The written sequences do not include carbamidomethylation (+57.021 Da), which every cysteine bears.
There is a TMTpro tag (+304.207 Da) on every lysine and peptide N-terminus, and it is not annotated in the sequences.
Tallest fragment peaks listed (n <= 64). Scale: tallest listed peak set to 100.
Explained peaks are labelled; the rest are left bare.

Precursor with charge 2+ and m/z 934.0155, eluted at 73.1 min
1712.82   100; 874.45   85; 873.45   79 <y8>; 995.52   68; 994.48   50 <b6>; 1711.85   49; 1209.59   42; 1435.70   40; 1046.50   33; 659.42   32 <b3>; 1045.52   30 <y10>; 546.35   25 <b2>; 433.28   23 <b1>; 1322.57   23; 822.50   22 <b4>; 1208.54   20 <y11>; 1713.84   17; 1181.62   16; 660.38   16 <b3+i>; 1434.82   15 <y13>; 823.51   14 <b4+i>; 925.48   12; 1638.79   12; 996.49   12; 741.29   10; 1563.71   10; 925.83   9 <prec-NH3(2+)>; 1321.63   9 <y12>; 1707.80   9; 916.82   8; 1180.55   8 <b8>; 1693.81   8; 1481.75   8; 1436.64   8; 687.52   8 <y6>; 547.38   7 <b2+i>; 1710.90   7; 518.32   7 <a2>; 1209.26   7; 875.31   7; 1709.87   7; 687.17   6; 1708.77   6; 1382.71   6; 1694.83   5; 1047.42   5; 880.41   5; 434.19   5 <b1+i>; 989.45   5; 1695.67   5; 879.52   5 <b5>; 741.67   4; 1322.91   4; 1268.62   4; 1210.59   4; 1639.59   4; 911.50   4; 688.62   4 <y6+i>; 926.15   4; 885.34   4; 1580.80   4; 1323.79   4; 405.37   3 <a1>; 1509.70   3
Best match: QLLYGDGESNVVLR
Probability: 99%
Molecular formula: C76[13C]7H136N20[15N]2O26 | Share of listed intensity explained: 36% | Bonds covered: 7 of 13 | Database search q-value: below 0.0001 | Protein: Protein TolB (KY5_5698, A0A291QGS9) | Taxon: Streptomyces formicae | Observed mass: 1866.016 Da | Order taken from the database: G7-E8, S9-R14

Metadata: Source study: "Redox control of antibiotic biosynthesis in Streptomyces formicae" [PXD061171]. Origin (species): Streptomyces formicae. The sample: material: whole-cell biomass; medium: SFM agar; time: 5 days growth. For digestion, trypsin was used. The mass spectrometer used was Orbitrap Eclipse, with CID as the fragmentation method. Fragment m/z values are accurate only to about 0.5.